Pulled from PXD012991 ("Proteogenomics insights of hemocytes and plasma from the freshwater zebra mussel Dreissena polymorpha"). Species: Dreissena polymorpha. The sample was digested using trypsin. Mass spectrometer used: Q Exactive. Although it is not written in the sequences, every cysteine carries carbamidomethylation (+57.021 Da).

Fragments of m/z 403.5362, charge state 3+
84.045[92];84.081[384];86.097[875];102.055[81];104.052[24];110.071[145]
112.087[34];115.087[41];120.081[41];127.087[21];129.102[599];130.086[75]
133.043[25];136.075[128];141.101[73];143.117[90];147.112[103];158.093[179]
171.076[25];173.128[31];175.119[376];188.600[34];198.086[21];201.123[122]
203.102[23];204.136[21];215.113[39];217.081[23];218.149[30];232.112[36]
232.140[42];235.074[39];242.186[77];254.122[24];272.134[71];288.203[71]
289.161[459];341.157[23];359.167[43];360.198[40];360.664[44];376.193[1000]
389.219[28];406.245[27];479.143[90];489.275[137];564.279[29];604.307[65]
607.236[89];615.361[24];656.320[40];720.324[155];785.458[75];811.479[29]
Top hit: LKM(+15.99)SEDLSGGR
Conf.: confident, 98%
Formula: C48H85N15O19S
Error: +0.1 ppm
Cleavages seen: 8 of 10
Source protein: Actin-related protein 3 (DPMN_061012, A0A9D4C722)
Position in protein: 347-357
Organism: Dreissena polymorpha
Measured neutral mass: 1207.587 Da
Order not shown by the fragments: L1-K2, S4-E5
Peak labels: 376.193 y4; 86.097 imm. L/I; 289.161 y3; 84.081 imm. K-NH3; 175.119 y1; 158.093 y1-NH3; 720.324 b6; 489.275 y5; 201.123 internal-LS; 84.045 imm. E-H2O; 479.143 internal-M(+15.99)SED; 102.055 imm. E; 242.186 b2; 272.134 y3-NH3; 604.307 y6; 360.664 b6^2; 359.167 y4-NH3; 232.140 y2; 656.320 b6-CH4SO; 215.113 y2-NH3; 235.074 internal-M(+15.99)S; 112.087 imm. R-NH3; 188.600 y4^2; 173.128 internal-LS-CO; 389.219 b3; 104.052 imm. M; 217.081 internal-SE